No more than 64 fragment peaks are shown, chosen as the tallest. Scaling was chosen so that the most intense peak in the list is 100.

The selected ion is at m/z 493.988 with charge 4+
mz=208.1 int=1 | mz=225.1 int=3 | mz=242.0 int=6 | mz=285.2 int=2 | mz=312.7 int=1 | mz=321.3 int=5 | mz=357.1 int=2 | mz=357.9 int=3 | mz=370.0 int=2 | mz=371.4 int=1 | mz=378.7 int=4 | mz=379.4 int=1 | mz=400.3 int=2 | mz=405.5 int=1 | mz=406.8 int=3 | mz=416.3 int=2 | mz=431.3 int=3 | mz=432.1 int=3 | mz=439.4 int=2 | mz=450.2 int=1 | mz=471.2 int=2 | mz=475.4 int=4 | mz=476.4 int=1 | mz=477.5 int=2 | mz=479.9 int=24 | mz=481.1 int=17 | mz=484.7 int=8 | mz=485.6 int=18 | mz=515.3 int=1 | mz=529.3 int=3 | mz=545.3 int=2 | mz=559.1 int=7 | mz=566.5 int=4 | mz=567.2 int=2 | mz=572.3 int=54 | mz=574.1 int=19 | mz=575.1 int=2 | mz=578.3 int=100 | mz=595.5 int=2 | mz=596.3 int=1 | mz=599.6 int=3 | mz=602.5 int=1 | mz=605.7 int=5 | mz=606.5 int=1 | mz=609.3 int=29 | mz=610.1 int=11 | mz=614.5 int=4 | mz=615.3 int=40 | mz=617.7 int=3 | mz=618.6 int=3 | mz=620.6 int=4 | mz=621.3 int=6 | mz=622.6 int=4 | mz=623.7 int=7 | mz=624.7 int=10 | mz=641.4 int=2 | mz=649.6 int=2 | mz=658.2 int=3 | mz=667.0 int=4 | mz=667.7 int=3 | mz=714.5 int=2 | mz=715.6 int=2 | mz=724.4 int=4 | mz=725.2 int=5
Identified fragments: 485.6 is b12(3+) | 724.4 is y12(2+)
Plausible peptides:
- QQLRDAEE[+14.0157]QM[+15.9949]HGMKNK (45%)
- QQLRDAE[+14.0157]EQM[+15.9949]HGMKNK (25%)
- QQLRDAEE[+14.0157]QMHGM[+15.9949]KNK (10%)
- anything else (20%)
These differ only in where the modification sits.
Observed mass: 1971.923 Da

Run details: The sample is from Homo sapiens. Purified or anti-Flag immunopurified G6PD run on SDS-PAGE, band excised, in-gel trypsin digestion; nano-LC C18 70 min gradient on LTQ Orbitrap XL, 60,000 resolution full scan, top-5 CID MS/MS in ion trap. Conditions of this sample: genotype: G6PD site-specific acetyl-lysine K89; extract: in-gel trypsin digest of G6PD band. Digestion: trypsin. Fragmentation method: CID. Low-resolution MS/MS; allow 0.5 m/z on fragment masses.